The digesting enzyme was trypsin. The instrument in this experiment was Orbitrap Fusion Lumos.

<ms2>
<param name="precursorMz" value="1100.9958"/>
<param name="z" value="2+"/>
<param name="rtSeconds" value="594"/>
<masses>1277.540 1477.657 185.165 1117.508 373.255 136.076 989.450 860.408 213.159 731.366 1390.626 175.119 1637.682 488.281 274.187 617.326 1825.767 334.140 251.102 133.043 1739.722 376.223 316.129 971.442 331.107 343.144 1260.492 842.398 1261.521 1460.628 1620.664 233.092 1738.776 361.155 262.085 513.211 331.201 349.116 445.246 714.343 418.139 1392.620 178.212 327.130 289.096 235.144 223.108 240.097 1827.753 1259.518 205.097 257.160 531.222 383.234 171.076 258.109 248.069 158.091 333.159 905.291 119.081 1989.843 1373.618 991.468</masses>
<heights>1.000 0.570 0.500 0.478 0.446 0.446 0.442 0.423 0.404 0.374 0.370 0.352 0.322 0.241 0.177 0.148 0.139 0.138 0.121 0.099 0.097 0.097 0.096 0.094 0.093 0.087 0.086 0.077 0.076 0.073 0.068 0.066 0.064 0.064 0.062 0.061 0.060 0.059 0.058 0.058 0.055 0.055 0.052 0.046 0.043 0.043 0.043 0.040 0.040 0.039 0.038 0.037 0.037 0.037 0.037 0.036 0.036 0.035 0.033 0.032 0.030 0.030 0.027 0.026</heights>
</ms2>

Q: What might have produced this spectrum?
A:
  LVYSTC[Carbamidomethyl]SLC[Carbamidomethyl]QEENEDVVR	firm, 99%

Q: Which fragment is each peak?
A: 133.043 (imm. C(cam)) | 136.076 (imm. Y) | 158.091 (y1-NH3) | 175.119 (y1) | 185.165 (a2) | 213.159 (b2) | 223.108 (internal YS-CO) | 233.092 (internal YS-H2O) | 240.097 (internal QE-H2O) | 248.069 (internal C[Carbamidomethyl]S) | 251.102 (internal YS) | 257.160 (y2-NH3) | 258.109 (internal QE) | 262.085 (internal TC[Carbamidomethyl]) | 274.187 (y2) | 289.096 (internal C[Carbamidomethyl]Q) | 331.107 (internal STC[Carbamidomethyl]-H2O) | 343.144 (internal C[Carbamidomethyl]SL-H2O) | 349.116 (internal STC[Carbamidomethyl]) | 361.155 (internal C[Carbamidomethyl]SL) | 373.255 (y3) | 376.223 (b3) | 418.139 (internal C[Carbamidomethyl]QE) | 445.246 (b4-H2O) | 488.281 (y4) | 531.222 (internal LC[Carbamidomethyl]QE) | 617.326 (y5) | 714.343 (y6-NH3) | 731.366 (y6) | 842.398 (y7-H2O) | 860.408 (y7) | 971.442 (y8-H2O) | 989.450 (y8) | 1117.508 (y9) | 1277.540 (y10) | 1390.626 (y11) | 1460.628 (y12-NH3) | 1477.657 (y12) | 1620.664 (y13-NH3) | 1637.682 (y13) | 1825.767 (y15)

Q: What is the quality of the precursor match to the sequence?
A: A theoretical m/z of 1100.9961 puts the error at -0.3 ppm.

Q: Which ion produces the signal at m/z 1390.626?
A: m/z 1390.626 is assigned as y11, that is, the last 11 residues (LCQEENEDVVR), charge 1+.

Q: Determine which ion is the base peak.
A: Assignment for m/z 1277.540: y10, i.e. the last 10 residues (CQEENEDVVR), charge 1+.

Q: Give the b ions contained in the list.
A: b2 and b3.